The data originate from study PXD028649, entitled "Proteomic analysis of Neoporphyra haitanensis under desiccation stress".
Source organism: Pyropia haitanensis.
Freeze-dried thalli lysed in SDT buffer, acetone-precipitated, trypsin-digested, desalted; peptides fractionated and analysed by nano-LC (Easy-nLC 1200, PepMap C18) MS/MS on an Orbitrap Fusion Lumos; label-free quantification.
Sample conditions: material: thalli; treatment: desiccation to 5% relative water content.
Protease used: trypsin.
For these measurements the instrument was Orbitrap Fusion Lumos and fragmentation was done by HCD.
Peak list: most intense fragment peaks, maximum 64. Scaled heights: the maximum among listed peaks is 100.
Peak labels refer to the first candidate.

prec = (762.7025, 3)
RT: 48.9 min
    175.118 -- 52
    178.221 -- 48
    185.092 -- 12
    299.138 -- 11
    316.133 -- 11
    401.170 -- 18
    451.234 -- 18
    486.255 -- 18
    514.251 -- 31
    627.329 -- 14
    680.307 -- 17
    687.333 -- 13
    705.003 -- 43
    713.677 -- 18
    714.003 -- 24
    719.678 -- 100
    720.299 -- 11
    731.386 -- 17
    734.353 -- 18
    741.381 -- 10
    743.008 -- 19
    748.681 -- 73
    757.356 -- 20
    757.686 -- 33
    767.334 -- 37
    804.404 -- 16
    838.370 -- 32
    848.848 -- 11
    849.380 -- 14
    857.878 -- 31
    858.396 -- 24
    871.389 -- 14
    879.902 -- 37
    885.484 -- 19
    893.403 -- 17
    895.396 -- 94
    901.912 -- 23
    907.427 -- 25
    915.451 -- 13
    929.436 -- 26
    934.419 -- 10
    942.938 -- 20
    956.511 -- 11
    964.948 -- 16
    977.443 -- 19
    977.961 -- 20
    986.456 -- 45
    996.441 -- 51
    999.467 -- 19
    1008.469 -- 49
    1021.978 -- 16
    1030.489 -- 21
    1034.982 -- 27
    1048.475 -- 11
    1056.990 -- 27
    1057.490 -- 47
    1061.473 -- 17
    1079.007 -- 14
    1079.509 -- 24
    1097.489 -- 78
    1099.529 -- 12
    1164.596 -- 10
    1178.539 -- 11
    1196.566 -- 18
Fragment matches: 175.118 = y1 +R; 451.234 = y3 +FE; 680.307 = y5 +ND; 767.334 = y6 +S; 838.370 = y7 +A; 895.396 = y8 +G; 996.441 = y9 +T; 1097.489 = y10 +T; 1196.566 = y11 +V; 401.170 = b4; 514.251 = b5 +L; 627.329 = b6 +I; 1178.539 = y11-H2O; 999.467 = y19-NH3^2; 1099.529 = y21-NH3^2; 486.255 = a5
Match: AAEELIFGTSAVTTGASNDFER (confident, 99%)
Modified residues: none
Elemental formula: C98H152N26O37
Error: +2.0 ppm
Precursor neutral mass: 2285.086 Da
Order not fixed by the main ion series: A1-E4, F7-A11, N18-D19, F20-E21